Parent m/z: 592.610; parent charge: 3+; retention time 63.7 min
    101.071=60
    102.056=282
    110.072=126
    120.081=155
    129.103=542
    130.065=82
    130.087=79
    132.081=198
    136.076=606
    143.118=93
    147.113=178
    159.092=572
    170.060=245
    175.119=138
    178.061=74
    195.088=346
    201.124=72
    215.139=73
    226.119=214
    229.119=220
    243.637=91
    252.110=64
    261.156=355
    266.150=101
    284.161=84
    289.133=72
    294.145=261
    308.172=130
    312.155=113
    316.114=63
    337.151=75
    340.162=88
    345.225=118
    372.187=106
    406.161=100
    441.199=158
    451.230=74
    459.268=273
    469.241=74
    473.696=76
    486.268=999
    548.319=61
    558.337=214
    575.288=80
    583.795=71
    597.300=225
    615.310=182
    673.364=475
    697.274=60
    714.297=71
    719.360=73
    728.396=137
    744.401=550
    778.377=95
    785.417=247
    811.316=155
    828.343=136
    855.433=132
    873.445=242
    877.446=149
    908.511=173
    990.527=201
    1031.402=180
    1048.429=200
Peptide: WFNHENYGLEPQNK, firm, 99%
Mods: none; Molecular formula: C81H110N22O24; Monoisotopic mass: 1774.8063 Da; Backbone bonds with an ion: 8 of 13; Source protein: Flavin-containing monooxygenase 2 (FMO2, Q99518); Location: 263-276; Measured neutral mass: 1774.808 Da
Annotated peaks: 101.071 = Q immonium, 102.056 = E immonium, 110.072 = H immonium, 120.081 = F immonium, 129.103 = y1-H2O, 130.087 = y1-NH3, 136.076 = Y immonium, 147.113 = y1, 159.092 = W immonium, 226.119 = internal PQ, 243.637 = y4^2+, 252.110 = internal NH, 261.156 = y2, 340.162 = internal PQN, 372.187 = y3-NH3, 406.161 = b6-NH3^2+, 469.241 = y4-NH3, 486.268 = y4, 597.300 = y5-H2O, 615.310 = y5, 697.274 = b5-NH3, 714.297 = b5, 728.396 = y6, 785.417 = y7, 811.316 = b6-NH3, 828.343 = b6, 1031.402 = b8-NH3, 1048.429 = b8

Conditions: Species: Homo sapiens. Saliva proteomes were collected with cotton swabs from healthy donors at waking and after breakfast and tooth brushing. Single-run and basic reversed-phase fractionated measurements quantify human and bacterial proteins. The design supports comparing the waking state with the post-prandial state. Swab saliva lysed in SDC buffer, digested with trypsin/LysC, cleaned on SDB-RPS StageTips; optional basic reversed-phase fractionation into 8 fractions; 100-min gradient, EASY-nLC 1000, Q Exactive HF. Conditions of this sample: material: saliva; clinical group: healthy; fraction: 6. The digesting enzyme was trypsin. The method of fragmentation was HCD.